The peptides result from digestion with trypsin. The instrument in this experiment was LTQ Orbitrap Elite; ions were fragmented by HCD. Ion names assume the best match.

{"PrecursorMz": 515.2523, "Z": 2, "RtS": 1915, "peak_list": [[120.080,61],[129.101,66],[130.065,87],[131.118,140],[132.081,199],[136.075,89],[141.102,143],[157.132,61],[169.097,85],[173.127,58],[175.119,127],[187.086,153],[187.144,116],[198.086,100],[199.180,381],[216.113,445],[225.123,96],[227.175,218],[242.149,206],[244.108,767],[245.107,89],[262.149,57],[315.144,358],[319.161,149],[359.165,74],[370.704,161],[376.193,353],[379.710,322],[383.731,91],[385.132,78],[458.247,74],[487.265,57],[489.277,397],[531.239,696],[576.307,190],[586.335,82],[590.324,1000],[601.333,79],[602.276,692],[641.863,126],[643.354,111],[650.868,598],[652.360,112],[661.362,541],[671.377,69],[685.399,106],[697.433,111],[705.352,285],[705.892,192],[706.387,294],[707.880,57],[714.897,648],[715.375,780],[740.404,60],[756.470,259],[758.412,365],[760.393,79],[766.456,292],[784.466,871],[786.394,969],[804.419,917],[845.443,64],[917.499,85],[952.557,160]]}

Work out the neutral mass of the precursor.
Applying (m/z − 1.00728) × 2 yields 1028.490 Da.

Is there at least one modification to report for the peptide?
None.

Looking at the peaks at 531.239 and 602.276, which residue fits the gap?
A gap of 71.037 fits alanine (A), residue mass 71.037.

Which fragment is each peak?
129.101 is y1-H2O; 216.113 is a2; 244.108 is b2; 315.144 is b3; 319.161 is y3; 385.132 is internal PDGD; 531.239 is y5; 602.276 is y6; 786.394 is y8

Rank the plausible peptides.
GWAIAPDGDK
Chance of being right: 0.99
Close rivals: nothing close

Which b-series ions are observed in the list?
b2 and b3.

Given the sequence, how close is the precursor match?
Using the theoretical m/z of 515.2536, one obtains an error of -2.6 ppm.

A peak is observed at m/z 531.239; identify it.
Peak m/z 531.239 -> y5: the last 5 residues (PDGDK), charge 1+.